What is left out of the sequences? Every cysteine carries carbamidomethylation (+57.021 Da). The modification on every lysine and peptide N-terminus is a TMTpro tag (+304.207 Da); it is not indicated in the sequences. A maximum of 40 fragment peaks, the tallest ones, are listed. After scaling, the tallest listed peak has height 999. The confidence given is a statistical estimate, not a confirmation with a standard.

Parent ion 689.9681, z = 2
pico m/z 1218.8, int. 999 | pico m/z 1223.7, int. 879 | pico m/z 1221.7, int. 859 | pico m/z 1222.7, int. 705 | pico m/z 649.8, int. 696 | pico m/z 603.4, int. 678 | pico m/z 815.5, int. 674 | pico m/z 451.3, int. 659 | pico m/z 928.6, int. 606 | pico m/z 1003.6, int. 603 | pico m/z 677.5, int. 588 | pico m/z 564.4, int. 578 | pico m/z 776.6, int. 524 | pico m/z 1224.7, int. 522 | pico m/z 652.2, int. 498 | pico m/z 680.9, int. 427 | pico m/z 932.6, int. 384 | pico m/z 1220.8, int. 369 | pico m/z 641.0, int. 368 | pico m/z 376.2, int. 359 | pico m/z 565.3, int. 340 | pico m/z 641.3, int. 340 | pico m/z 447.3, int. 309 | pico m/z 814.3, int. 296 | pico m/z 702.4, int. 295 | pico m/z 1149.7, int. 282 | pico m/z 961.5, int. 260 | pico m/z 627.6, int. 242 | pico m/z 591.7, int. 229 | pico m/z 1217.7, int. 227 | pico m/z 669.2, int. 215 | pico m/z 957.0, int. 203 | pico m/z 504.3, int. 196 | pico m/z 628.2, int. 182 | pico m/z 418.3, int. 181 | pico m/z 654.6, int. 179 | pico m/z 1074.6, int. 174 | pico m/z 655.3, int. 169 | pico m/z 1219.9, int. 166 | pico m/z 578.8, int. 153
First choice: AAGVVLLK - near certain
Mods: only the fixed ones
Calculated mass: 1377.9205 Da
Error: +0.9 ppm
Matched intensity: 41%
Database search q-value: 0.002
Protein match: Small ribosomal subunit protein uS5 (rpsE, A0ABY3WLP6)
Protein's organism: Streptomyces formicae
Residues the ladder does not order: none
Annotation: 376.2 b(1), 447.3 b(2), 451.3 y(1), 504.3 b(3), 564.4 y(2), 603.4 b(4), 677.5 y(3), 680.9 p-H2O 2+, 702.4 b(5), 776.6 y(4), 815.5 b(6), 928.6 b(7), 932.6 y(6), 1003.6 y(7)

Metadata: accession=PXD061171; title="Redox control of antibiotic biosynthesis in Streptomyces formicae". Sample species: Streptomyces formicae. Sample conditions: material: whole-cell biomass; medium: SFM agar; time: 5 days growth. Enzymatic digestion was performed using trypsin. Instrument: Orbitrap Eclipse; fragmentation: CID. MS2 resolution: low (0.5 m/z tolerance).